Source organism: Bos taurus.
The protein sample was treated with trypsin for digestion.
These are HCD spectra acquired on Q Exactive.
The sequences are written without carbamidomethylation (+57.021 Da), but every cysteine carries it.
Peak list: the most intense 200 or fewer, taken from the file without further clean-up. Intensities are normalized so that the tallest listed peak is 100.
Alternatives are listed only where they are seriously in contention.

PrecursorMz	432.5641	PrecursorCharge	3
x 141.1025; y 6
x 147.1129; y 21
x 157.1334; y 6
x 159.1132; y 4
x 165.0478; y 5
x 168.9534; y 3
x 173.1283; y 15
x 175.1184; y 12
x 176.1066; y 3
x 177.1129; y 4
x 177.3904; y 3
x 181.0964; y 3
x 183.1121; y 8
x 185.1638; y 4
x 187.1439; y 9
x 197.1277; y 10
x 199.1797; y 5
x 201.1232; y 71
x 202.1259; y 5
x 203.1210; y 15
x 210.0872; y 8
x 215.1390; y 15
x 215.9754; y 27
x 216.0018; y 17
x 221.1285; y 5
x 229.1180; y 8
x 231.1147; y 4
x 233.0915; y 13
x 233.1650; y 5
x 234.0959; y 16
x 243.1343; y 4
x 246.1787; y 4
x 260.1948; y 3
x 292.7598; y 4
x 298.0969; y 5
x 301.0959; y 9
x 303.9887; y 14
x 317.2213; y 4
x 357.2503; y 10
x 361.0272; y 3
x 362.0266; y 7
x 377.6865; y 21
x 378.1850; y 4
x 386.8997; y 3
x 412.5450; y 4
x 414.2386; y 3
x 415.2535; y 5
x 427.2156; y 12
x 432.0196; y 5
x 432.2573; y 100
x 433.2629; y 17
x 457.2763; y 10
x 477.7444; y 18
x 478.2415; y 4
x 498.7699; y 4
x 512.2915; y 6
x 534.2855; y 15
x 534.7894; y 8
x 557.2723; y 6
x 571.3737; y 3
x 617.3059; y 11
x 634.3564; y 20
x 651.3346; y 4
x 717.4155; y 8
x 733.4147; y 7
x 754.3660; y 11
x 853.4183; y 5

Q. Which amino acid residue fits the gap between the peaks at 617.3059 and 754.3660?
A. The separation is 137.0601, consistent with histidine (H) at residue mass 137.0589.

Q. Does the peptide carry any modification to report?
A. No reportable modification.

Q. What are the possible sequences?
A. DLITVHCPNVK
Estimated confidence: secure

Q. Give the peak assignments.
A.
y1+ 147.1129
a2+ 201.1232
a2+ 13C 202.1259
b2+ 229.1180
y2+ 246.1787
y6++ 377.6865
y6++ 13C 378.1850
y7++ 427.2156
y4+ 457.2763
y8++ 477.7444
y8++ 13C 478.2415
y9++ 534.2855
y9++ 13C 534.7894
y5+ 617.3059
y6+ 754.3660

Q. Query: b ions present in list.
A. b2.

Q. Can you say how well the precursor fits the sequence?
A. Computed m/z 432.5641, giving +0.1 ppm error.

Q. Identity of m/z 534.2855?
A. The peak at m/z 534.2855 is y9++: the last 9 residues (ITVHCPNVK), charge 2+.

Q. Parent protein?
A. E3 ubiquitin-protein ligase (DTX3L, E1BH71), residues 152 to 162.